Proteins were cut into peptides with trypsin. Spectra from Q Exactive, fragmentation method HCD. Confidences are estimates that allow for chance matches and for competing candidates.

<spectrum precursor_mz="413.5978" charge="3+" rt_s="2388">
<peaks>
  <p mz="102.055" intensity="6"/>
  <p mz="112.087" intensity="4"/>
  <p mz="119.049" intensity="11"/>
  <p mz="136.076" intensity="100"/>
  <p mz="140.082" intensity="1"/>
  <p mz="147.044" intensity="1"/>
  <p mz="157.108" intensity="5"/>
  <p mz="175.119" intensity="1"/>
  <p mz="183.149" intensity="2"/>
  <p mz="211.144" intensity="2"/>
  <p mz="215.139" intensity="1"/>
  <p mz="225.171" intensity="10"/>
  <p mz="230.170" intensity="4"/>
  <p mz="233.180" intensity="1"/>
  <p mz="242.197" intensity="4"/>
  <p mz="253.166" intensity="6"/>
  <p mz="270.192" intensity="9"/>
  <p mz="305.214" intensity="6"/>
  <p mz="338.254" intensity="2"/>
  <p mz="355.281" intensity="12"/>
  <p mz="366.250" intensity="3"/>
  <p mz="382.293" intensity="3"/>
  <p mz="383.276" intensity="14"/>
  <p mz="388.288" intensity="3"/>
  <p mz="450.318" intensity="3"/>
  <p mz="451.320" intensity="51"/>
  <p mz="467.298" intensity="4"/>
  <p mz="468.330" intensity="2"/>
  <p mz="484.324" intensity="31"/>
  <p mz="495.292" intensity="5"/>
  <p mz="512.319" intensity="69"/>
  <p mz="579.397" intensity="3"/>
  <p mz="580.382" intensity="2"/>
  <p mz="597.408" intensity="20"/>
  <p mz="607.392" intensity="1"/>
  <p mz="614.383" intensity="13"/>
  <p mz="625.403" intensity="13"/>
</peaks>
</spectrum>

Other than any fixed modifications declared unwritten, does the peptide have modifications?
Affirmative: a TMTpro tag on K7.

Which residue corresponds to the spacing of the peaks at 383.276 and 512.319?
The residue matching the gap of 129.043 is glutamate (E), residue mass 129.043.

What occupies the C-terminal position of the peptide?
K, lysine.

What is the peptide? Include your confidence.
RLIELYK(tmtpro)
Reliability: 0.99

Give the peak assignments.
451.32 is y1 | 614.38 is y2 | 270.19 is b2 | 383.28 is b3 | 512.32 is b4 | 625.40 is b5 | 253.17 is b2-NH3 | 366.25 is b3-NH3 | 495.29 is b4-NH3 | 607.39 is b5-H2O | 242.20 is a2 | 355.28 is a3 | 484.32 is a4 | 597.41 is a5 | 102.06 is imm(E) | 112.09 is imm(R-NH3) | 136.08 is imm(Y) | 305.21 is whole tag

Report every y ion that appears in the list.
y1 and y2.

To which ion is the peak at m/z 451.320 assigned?
At m/z 451.320: y1, corresponding to the last residue (K), charge 1+.

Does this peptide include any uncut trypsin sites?
The enzyme failed to cut after R1, giving a count of 1.